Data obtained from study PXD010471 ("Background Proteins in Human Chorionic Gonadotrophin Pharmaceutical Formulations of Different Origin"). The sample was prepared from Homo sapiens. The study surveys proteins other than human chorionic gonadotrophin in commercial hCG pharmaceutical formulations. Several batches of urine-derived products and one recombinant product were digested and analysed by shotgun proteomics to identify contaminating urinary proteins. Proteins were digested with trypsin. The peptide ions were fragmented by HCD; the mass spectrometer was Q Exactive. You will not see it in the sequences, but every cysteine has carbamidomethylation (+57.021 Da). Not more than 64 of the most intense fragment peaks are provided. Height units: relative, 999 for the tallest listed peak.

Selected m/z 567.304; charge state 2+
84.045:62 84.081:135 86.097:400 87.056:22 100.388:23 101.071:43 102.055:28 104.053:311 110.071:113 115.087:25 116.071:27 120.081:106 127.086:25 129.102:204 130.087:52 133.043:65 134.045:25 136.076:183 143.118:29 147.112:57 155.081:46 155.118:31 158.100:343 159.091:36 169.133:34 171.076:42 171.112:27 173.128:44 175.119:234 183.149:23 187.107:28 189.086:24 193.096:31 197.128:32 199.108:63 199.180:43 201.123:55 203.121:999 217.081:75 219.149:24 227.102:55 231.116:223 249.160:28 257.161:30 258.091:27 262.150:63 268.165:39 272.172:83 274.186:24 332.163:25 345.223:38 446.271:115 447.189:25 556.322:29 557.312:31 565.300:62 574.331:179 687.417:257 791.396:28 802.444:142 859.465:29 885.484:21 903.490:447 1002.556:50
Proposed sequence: MVTDIQTAVR - very high, 99%
Mods: none | Formula: C47H84N14O16S | Calculated mass: 1132.5910 Da | Share of listed intensity explained: 63% | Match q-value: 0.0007 | Protein match: Prosaposin (PSAP, P07602) | Location: 204-213 | Protein's organism: Homo sapiens | Observed mass: 1132.593 Da
Fragment annotation:
* 175.119 = y1
* 274.186 = y2
* 345.223 = y3
* 446.271 = y4
* 574.331 = y5
* 687.417 = y6
* 802.444 = y7
* 903.490 = y8
* 1002.556 = y9
* 231.116 = b2
* 332.163 = b3
* 447.189 = b4
* 257.161 = y2-NH3
* 556.322 = y5-H2O
* 885.484 = y8-H2O
* 203.121 = a2
* 143.118 = AV-CO internal
* 171.112 = AV internal
* 173.128 = VT-CO internal
* 189.086 = TD-CO internal
* 201.123 = VT internal
* 217.081 = TD internal
* 84.045 = imm Q-NH3
* 86.097 = imm L/I
* 101.071 = imm Q
* 104.053 = imm M